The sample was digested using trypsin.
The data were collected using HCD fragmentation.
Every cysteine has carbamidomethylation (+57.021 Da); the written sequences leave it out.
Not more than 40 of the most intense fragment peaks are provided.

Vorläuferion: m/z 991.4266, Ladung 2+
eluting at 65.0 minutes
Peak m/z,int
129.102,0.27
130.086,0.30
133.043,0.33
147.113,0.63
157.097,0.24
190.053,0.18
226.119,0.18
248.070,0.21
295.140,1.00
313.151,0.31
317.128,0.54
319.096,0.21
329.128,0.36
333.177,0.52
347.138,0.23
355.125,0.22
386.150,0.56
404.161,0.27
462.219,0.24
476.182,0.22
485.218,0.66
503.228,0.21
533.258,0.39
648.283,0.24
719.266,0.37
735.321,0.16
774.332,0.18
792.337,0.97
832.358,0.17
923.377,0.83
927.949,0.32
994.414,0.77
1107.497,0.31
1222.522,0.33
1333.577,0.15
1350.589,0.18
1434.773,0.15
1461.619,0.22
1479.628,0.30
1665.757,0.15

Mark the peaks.
129.102 -> a1, 130.086 -> y1-17, 133.043 -> immonium C(cam), 147.113 -> y1, 157.097 -> b1, 248.070 -> int. CS, 317.128 -> b2, 329.128 -> int. CSV-18, 333.177 -> y3, 347.138 -> int. CSV, 386.150 -> b3-18, 404.161 -> b3, 462.219 -> y4, 476.182 -> int. CSVE, 485.218 -> b4-18, 503.228 -> b4, 533.258 -> y5, 648.283 -> y6, 735.321 -> y7, 774.332 -> y8-18, 792.337 -> y8, 923.377 -> y9, 994.414 -> y10, 1107.497 -> y11, 1222.522 -> y12, 1350.589 -> y13, 1461.619 -> y14-18, 1479.628 -> y14

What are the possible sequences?
(carb)-LCSVEQDLAMGSDAEGEK
Conf.: secure, 99%

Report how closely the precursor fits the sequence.
The calculated m/z equals 991.4275; accordingly, the error equals -0.9 ppm.